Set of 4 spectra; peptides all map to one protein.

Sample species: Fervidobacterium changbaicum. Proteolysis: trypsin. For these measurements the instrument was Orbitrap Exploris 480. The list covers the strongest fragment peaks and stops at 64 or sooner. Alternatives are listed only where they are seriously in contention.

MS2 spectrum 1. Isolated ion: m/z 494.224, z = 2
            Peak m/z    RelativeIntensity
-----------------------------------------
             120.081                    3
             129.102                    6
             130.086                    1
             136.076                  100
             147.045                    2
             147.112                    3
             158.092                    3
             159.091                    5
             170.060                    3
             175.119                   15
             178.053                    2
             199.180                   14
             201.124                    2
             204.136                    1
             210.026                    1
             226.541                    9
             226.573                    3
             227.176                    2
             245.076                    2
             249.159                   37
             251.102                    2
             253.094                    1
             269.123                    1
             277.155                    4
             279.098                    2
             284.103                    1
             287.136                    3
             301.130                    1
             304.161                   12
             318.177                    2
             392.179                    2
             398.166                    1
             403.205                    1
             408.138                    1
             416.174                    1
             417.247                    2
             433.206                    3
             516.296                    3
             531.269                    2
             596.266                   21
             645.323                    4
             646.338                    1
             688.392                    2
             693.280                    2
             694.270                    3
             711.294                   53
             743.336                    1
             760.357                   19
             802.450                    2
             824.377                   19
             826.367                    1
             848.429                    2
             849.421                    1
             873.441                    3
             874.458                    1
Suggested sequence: YLDYEER
Estimated probability: 99%
Close rivals: -
Peak identities:
m/z 136.076: Y immonium
m/z 711.294: y5
m/z 249.159: a2
m/z 596.266: y4
m/z 824.377: y6
m/z 175.119: y1
m/z 304.161: y2
m/z 277.155: b2
m/z 433.206: y3
m/z 158.092: y1-NH3
m/z 287.136: y2-NH3
m/z 694.270: y5-NH3
m/z 251.102: internal DY-CO
m/z 392.179: b3
m/z 693.280: y5-H2O
m/z 279.098: internal DY
m/z 416.174: y3-NH3
m/z 408.138: internal DYE

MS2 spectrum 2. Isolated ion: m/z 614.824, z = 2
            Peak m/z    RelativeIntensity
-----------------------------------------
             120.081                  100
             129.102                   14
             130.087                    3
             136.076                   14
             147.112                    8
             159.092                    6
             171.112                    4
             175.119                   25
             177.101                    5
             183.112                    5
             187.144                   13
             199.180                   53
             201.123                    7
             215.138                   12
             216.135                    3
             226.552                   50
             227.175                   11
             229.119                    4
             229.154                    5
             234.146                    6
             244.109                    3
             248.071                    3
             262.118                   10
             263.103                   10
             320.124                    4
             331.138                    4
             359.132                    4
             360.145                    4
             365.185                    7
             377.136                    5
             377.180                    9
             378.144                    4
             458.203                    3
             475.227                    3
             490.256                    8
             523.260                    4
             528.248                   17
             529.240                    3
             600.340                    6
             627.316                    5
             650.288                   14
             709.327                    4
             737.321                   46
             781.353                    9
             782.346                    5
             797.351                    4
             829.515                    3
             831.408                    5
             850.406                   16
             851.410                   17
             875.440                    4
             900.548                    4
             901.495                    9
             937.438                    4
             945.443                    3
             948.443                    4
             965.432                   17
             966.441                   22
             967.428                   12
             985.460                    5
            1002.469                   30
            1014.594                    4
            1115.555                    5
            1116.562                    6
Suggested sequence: IIGNGFVYMSK
Estimated probability: 99%
Close rivals: -
Peak identities:
m/z 120.081: F immonium
m/z 199.180: a2
m/z 1002.469: y9
m/z 528.248: y4
m/z 129.102: y1-H2O
m/z 136.076: Y immonium
m/z 227.175: b2
m/z 147.112: y1
m/z 365.185: y3
m/z 234.146: y2
m/z 1116.562: y10 isotope
m/z 627.316: y5
m/z 1115.555: y10
m/z 831.408: y7
m/z 216.135: y2-H2O
m/z 945.443: y8
m/z 130.087: y1-NH3

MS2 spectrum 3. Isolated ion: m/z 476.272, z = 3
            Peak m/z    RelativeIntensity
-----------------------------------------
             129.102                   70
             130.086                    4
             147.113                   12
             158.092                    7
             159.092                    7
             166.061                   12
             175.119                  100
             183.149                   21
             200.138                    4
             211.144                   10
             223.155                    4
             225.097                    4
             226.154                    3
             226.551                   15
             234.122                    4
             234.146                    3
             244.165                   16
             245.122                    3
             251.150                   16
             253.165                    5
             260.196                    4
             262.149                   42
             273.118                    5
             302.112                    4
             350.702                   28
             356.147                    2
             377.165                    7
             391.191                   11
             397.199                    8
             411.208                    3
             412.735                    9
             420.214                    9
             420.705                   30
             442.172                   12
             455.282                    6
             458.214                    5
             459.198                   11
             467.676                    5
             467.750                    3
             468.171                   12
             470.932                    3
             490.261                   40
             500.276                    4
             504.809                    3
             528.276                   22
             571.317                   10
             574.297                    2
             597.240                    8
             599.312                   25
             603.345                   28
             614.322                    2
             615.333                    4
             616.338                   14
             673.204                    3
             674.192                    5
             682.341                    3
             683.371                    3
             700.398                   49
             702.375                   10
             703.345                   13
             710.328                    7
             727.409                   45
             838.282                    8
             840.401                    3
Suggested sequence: IREEAKPLVESR
Estimated probability: 99%
Close rivals: -
Peak identities:
m/z 175.119: y1
m/z 700.398: y6
m/z 727.409: b6
m/z 262.149: y2
m/z 490.261: y4
m/z 350.702: y6++
m/z 603.345: y5
m/z 599.312: b5
m/z 528.276: b4
m/z 183.149: internal PL-CO
m/z 391.191: y3
m/z 211.144: internal PL
m/z 571.317: a5
m/z 412.735: b7++
m/z 158.092: y1-NH3
m/z 253.165: b2-NH3
m/z 200.138: internal AK
m/z 226.154: internal KP
m/z 245.122: y2-NH3
m/z 683.371: y6-NH3
Apparently also in the isolation window: IHEC[Carbamidomethyl]GLPK, charge 2, m/z 477.25; its peaks: y1 147.113, y2 244.165, b2 251.150, y5 574.297, b5 597.240, y6 703.345, b6 710.328, y7 840.401

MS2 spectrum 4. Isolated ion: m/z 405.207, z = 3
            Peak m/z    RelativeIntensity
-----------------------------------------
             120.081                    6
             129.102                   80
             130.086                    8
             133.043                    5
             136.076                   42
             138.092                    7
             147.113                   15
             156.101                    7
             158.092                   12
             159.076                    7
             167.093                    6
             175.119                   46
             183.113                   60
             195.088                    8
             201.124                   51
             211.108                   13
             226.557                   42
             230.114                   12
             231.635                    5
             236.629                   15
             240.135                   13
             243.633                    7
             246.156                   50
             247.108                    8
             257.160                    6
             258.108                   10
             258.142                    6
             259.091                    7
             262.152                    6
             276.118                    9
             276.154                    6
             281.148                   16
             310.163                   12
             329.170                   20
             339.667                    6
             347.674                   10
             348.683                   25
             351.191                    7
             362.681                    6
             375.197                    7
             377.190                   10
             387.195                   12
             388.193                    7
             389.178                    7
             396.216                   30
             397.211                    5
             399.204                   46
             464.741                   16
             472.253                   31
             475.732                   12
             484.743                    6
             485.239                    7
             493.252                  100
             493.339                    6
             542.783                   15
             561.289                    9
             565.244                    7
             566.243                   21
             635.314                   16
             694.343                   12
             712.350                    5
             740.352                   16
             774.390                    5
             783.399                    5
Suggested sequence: EVGHRYPEAR
Estimated probability: 99%
Close rivals: -
Peak identities:
m/z 493.252: y8++
m/z 201.124: a2
m/z 246.156: y2
m/z 175.119: y1
m/z 399.204: precursor-H2O+++
m/z 136.076: Y immonium
m/z 472.253: y4
m/z 396.216: y6++
m/z 329.170: y8+++
m/z 281.148: b5-H2O++
m/z 635.314: y5
m/z 464.741: y7++
m/z 542.783: y9++
m/z 236.629: y4++
m/z 211.108: b2-H2O
m/z 310.163: y7+++
m/z 475.732: b8-H2O++
m/z 158.092: y1-NH3
m/z 561.289: b5-H2O
m/z 195.088: internal GH
m/z 375.197: y3
m/z 351.191: internal GHR
m/z 362.681: b6-H2O++
m/z 258.142: a3
m/z 484.743: y8-NH3++
m/z 167.093: internal GH-CO
m/z 774.390: y6-NH3

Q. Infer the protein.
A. 8-oxoguanine DNA glycosylase/AP lyase (ogg, A0ABX5QQJ2).

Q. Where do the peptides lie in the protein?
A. IREEAKPLVESR (13-24), IIGNGFVYMSK (64-74), EVGHRYPEAR (83-92), YLDYEER (172-178).

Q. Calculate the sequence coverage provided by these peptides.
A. Residue count: 40 covered of 207 total (19%).